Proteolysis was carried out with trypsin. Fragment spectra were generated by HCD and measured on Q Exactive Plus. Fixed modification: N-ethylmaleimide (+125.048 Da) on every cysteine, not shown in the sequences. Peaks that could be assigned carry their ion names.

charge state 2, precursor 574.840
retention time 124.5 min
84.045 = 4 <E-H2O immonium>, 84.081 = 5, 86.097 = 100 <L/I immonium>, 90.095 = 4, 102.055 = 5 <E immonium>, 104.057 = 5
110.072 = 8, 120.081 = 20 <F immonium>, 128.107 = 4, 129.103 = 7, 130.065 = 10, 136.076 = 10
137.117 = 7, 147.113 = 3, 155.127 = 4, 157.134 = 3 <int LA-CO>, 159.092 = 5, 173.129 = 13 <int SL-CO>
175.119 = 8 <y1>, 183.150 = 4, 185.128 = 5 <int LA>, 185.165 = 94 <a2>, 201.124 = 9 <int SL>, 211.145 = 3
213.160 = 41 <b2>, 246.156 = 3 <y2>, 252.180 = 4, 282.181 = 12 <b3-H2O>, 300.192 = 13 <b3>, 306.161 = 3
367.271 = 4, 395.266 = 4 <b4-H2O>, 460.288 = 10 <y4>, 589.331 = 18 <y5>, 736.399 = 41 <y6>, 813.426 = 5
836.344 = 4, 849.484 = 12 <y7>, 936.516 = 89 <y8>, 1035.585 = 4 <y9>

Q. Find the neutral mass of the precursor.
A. Subtract 1.00728 from the m/z and multiply the result by 2: 1147.665 Da.

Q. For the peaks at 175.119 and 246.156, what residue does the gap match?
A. Between the peaks lies a gap of 71.037, matching alanine (A), for which the residue mass is 71.037.

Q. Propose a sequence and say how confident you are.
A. LVSLFETLAR
Certainty: firm

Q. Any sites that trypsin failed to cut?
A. Missed sites: 0.

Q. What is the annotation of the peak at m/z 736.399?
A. The annotation at m/z 736.399 is y6, which stands for the last 6 residues (FETLAR), charge 1+.

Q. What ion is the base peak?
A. That peak, m/z 86.097, is L/I immonium: the immonium ion of leucine or isoleucine.